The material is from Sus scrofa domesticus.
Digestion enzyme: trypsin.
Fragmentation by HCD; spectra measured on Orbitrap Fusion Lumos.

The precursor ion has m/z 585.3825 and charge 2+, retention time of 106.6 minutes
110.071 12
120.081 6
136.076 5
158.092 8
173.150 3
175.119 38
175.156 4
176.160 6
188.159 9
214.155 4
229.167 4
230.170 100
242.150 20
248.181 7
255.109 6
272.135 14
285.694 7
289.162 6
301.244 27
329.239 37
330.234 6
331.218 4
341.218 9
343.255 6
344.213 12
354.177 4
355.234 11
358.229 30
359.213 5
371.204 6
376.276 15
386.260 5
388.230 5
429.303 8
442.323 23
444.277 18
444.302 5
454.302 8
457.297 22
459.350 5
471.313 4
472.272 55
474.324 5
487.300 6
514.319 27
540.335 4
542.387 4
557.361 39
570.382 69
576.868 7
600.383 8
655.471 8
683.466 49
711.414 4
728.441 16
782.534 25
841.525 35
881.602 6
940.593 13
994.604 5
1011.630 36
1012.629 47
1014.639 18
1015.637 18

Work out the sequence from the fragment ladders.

A neutral mass of 1168.750 Da follows from the precursor at m/z 585.3825 with charge 2+.

y-ion series, C-terminus onward, starting at 19.018 (water plus a proton):
y1 175.119: +156.101 = R
y2 289.162: +114.043 = N
y3 388.230: +99.068 = V
y4 487.300: +99.070 = V
y5 600.383: +113.083 = L/I
y6 728.441: +128.058 = Q
y7 841.525: +113.084 = L/I
Between the last y ion and the whole peptide (MH+): 328.23 = V with the terminal +229.16

Here is the b series, read from the N-terminus and starting from a proton (1.007):
b1 329.239: +328.232 = V with the terminal +229.16
b2 442.323: +113.084 = L/I
b3 570.382: +128.059 = Q
b4 683.466: +113.084 = L/I
b5 782.534: +99.068 = V
b6 881.602: +99.068 = V
From: last b ion; to: whole peptide (MH+ - H2O); difference: 270.15 = a mass that would fit N + R

Sequence matched: (+229.16)-VIQIVVNR (theoretical mass 1168.749 Da). Caveat: nothing in these steps tells L from I.

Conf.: 99%
Interpreted peaks:
m/z 175.12: y1 +R
m/z 289.16: y2 +N
m/z 388.23: y3 +V
m/z 487.30: y4 +V
m/z 600.38: y5 +I
m/z 728.44: y6 +Q
m/z 841.53: y7 +I
m/z 329.24: b1 +(+229.16)-V
m/z 442.32: b2 +I
m/z 570.38: b3 +Q
m/z 683.47: b4 +I
m/z 782.53: b5 +V
m/z 881.60: b6 +V
m/z 158.09: y1-17
m/z 272.14: y2-17
m/z 371.20: y3-17
m/z 711.41: y6-17
m/z 301.24: a1
m/z 542.39: a3
m/z 655.47: a4
m/z 576.87: parent-17^2
m/z 341.22: internal QIV
m/z 355.23: internal IQI
m/z 454.30: internal IQIV
m/z 230.17: tag ion